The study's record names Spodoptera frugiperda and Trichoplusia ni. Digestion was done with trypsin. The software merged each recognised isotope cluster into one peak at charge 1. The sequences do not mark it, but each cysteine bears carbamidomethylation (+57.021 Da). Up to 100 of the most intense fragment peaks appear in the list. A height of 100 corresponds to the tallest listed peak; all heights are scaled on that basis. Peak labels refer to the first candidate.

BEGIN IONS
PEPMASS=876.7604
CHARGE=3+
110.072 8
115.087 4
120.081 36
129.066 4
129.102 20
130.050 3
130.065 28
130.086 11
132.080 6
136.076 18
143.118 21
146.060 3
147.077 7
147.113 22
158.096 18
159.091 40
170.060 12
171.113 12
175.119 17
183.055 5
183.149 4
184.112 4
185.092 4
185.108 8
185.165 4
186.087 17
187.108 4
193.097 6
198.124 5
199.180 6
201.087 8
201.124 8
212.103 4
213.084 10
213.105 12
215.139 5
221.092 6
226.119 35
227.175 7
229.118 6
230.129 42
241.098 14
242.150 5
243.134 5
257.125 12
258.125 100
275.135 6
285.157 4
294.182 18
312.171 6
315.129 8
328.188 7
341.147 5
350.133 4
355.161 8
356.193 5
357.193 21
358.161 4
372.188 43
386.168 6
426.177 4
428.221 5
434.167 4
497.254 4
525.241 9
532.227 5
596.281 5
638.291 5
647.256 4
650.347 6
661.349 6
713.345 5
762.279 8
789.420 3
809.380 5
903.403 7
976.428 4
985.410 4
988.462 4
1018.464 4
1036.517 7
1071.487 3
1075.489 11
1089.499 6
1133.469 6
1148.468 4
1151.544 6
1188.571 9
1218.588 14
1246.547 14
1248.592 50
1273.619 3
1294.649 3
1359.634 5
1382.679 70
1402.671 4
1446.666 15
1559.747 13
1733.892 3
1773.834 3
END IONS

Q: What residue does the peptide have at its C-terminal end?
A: Glutamine (Q).

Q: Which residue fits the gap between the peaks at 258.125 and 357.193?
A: Observed 99.068, residue mass 99.068, matched to valine (V).

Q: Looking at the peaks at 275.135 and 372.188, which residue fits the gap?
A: The spacing comes out at 97.053. That corresponds to proline (P), residue mass 97.053.

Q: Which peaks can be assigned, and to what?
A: 147.08 y1 | 275.14 y2 | 372.19 y3 | 638.29 y5 | 903.40 y7 | 1133.47 y9 | 1246.55 y10 | 1359.63 y11 | 1446.67 y12 | 1559.75 y13 | 1773.83 y15 | 258.13 b2 | 357.19 b3 | 129.07 y1-18 | 130.05 y1-17 | 257.13 y2-18 | 355.16 y3-17 | 525.24 b5-17 | 596.28 b6-17 | 230.13 a2 | 242.15 internal AVA | 285.16 internal VAN | 315.13 internal NAE | 328.19 internal IDV | 356.19 internal AVAN | 358.16 internal EID | 386.17 internal ANAE | 532.23 internal HQHE | 110.07 H immonium | 159.09 W immonium

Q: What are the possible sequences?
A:
  WAVANAEIDVLSILDDHQHEPQQ (confidence 0.99)

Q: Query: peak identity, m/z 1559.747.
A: m/z 1559.747, ion y13, the last 13 residues (LSILDDHQHEPQQ), charge 1+.

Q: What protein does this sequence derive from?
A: ER membrane protein complex subunit 3 (LOC118264349, A0A2H1VPR0, Spodoptera frugiperda), residues 230 to 252.

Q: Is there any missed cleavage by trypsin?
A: No site was missed.

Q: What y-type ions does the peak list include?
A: y1, y2, y3, y5, y7, y9, y10, y11, y12, y13 and y15.